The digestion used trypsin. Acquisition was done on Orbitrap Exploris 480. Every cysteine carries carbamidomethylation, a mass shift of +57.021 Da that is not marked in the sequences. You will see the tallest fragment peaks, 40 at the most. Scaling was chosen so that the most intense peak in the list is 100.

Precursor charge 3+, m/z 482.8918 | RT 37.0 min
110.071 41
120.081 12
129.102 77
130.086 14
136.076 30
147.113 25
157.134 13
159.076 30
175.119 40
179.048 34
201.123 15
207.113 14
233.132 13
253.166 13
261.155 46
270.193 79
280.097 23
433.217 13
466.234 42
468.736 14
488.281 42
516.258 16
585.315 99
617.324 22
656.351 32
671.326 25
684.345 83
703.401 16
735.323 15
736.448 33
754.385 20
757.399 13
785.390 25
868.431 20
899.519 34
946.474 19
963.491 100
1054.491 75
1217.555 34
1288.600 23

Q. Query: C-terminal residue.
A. Arginine (R)

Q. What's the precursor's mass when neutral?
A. 1445.654 Da, which is the difference m/z − 1.00728 multiplied by 3.

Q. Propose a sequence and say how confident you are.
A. SAAYGENHEEIAR
Confidence in the match: 99%
Runners-up: -

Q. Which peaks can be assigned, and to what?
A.
110.071: immonium H
136.076: immonium Y
159.076: b2
175.119: y1
488.281: y4
617.324: y5
754.385: y6
868.431: y7
1054.491: y9
1217.555: y10
1288.600: y11

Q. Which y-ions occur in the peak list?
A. y1, y4, y5, y6, y7, y9, y10 and y11.